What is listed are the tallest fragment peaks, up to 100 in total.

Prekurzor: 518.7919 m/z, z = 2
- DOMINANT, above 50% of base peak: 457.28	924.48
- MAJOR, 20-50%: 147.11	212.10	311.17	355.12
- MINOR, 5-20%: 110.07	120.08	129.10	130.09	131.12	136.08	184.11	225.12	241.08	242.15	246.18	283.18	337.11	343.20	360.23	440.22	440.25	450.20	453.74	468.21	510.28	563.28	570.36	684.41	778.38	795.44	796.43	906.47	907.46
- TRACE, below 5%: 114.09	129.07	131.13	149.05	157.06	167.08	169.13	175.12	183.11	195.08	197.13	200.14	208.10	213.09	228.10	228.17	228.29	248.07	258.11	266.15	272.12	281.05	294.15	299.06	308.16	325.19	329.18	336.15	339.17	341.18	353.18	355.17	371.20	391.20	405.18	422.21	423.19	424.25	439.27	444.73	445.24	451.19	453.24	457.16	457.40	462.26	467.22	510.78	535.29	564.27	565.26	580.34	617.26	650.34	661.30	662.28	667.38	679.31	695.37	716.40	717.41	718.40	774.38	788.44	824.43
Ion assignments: 147.11 = y1 +K, 246.18 = y2 +V, 360.23 = y3 +N, 457.28 = y4 +P, 570.36 = y5 +L, 684.41 = y6 +N, 795.44 = y7 +E(-h2o), 462.26 = y8++ +Q, 242.15 = b2 +LQ, 353.18 = b3 +E(-h2o), 467.22 = b4 +N, 129.10 = y1-H2O, 130.09 = y1-NH3, 228.17 = y2-H2O, 343.20 = y3-NH3, 439.27 = y4-H2O, 440.25 = y4-NH3, 667.38 = y6-NH3, 906.47 = y8-NH3, 453.24 = y8-H2O++, 453.74 = y8-NH3++, 225.12 = b2-NH3, 336.15 = b3-NH3, 450.20 = b4-NH3, 563.28 = b5-NH3, 774.38 = b7-NH3, 325.19 = a3, 510.28 = precursor-NH3++, 311.17 = int(PNV), 339.17 = int(E(-h2o)NL), 424.25 = int(LPNV)
Putative IDs: {"LQE(-h2o)NLPNVK": "90%"}
PTMs: dehydration on E3 | Mass error: -2.0 ppm | Explained intensity: 44% | Bond coverage: 8 of 8 | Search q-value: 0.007 | Protein match: Egg-specific protein (693022, Q17219) | Observed mass: 1035.569 Da

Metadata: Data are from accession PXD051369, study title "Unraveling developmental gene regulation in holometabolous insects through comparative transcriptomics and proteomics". The biological source of the sample is Bombyx mori. Conditions of this sample: material: whole animal; time: egg, freshly laid (white); stage: egg. Proteins were proteolysed with trypsin. The instrument was Orbitrap Exploris 480, and the fragmentation method was HCD.